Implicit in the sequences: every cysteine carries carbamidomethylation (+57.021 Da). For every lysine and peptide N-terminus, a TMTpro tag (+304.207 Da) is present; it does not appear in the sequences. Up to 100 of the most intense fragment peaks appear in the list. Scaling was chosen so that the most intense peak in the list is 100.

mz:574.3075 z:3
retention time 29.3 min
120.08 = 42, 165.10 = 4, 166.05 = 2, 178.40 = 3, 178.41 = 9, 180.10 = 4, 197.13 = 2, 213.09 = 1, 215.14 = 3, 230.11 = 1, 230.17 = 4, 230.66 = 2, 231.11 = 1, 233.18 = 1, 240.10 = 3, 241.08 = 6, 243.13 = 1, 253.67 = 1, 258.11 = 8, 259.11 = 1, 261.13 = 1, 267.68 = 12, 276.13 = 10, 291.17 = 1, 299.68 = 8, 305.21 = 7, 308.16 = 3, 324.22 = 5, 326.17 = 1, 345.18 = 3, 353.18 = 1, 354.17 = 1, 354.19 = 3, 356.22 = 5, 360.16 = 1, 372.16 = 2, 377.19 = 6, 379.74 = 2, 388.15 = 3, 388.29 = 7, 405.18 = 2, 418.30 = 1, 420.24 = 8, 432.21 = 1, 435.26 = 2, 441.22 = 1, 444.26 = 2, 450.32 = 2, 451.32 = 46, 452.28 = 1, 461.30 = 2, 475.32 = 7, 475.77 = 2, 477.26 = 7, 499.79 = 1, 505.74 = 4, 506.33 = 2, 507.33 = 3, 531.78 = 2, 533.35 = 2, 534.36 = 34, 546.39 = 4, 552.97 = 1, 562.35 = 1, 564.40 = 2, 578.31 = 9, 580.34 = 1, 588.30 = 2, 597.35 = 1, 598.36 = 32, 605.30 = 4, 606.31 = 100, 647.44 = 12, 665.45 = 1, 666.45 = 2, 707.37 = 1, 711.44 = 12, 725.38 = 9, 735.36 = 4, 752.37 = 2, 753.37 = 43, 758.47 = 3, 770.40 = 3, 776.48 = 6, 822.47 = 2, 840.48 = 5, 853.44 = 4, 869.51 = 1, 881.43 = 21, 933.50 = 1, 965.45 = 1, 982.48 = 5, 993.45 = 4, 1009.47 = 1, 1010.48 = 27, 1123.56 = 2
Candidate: DGEFQELM[Oxidation]K
Match confidence: very strong, 99%
PTMs: oxidation on M8; Elemental formula: C63[13C]14H123N13[15N]4O24S; Monoisotopic mass: 1719.8999 Da; Precursor error: +0.5 ppm; Share of listed intensity explained: 79%; From protein: Mediator of RNA polymerase II transcription subunit 4 (MED4, Q9NPJ6); Taxon: Homo sapiens; Precursor neutral mass: 1719.901 Da; Order not fixed by the main ion series: none
Peak identities: b3 (606.31); y1 (451.32); b4 (753.37); immonium F (120.08); y2-CH4SO (534.36); y2 (598.36); b6 (1010.48); b5 (881.43); y3-CH4SO (647.44); y3 (711.44); y2-CH4SO++ (267.68); int FQ (276.13); a4 (725.38); a3 (578.31); y2++ (299.68); b1 (420.24); int QE (258.11); tag ion (305.21); b2 (477.26); y4-CH4SO (776.48); y4 (840.48); a6 (982.48); y3++ (356.22); y3-CH4SO++ (324.22); b6-NH3 (993.45); a5 (853.44); b4-H2O (735.36); int QE-H2O (240.10); int EL-CO (215.14); b3-H2O (588.30); int EFQ (405.18); y4-H2O (822.47); b7 (1123.56); y5-H2O++ (475.77); y2-NH3++ (291.17); int EL (243.13); p-CH4SO+++ (552.97); int QE-CO (230.11); int LM[Oxidation] (261.13); y2-H2O (580.34)

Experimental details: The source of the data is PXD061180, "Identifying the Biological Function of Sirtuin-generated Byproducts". The origin of the sample is Homo sapiens. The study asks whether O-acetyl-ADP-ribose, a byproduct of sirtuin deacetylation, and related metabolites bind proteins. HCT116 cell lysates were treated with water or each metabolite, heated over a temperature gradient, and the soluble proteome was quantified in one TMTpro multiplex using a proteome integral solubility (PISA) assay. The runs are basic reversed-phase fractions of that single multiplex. Conditions of this sample: strain: HCT116; material: cell lysate; extract: soluble fraction after 48-58 °C heat gradient; multiplexed treatments: water control, O-acetyl-ADP-ribose, ADP-ribose, nicotinamide, NAD, AMP (1 mM each). Proteins were cut into peptides with trypsin. Spectra from Orbitrap Fusion Lumos, fragmentation method HCD.